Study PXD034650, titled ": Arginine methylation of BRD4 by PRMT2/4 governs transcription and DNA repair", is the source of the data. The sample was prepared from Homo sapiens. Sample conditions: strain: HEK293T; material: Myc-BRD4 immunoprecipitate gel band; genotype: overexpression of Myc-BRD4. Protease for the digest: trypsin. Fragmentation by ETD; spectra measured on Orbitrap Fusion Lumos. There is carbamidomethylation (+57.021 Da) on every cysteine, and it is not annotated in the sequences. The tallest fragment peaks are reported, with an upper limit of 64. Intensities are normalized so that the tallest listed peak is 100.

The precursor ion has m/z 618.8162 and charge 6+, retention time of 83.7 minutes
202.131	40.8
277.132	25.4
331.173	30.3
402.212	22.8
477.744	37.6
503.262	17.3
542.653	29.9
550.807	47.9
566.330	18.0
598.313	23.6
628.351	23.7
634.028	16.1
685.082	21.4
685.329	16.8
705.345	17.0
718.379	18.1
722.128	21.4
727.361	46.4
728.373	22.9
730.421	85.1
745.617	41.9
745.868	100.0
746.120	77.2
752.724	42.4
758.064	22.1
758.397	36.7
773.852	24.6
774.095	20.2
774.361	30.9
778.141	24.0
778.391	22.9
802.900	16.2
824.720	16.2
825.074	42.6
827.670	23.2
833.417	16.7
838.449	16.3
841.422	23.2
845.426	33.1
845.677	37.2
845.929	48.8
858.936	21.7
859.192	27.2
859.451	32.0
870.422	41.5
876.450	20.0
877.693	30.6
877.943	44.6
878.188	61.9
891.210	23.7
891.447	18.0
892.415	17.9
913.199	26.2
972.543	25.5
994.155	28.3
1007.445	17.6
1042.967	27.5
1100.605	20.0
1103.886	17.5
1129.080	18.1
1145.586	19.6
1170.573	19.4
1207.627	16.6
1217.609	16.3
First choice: MQAHIQDLEEQLDEEEGARQKLQLEKVTAEAK
Confidence: strong
Formula: C156H259N45O57S
Mass error: +1.7 ppm
Explained intensity: 31%
Bonds covered: 14 of 31
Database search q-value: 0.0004
Source protein: Myosin-10 (MYH10, P35580)
Position in protein: 948-979
Taxon: Homo sapiens
Measured neutral mass: 3706.854 Da
Residues whose order the peaks leave open: M1-Q2, A3-I5, Q6-L8, E9-L12, D13-E15, E16-G17, R19-L22, L24-E25, K26-V27, A31-K32
Assignments: 202.131: z2; 277.132: c2; 331.173: z3; 402.212: z4; 477.744: c8++; 503.262: z5; 542.653: z14+++; 550.807: z10++; 566.330: z15+++; 598.313: c5; 628.351: z17+++; 727.361: c12++; 730.421: z7; 752.724: z20+++; 870.422: c22+++; 972.543: z9; 1100.605: z10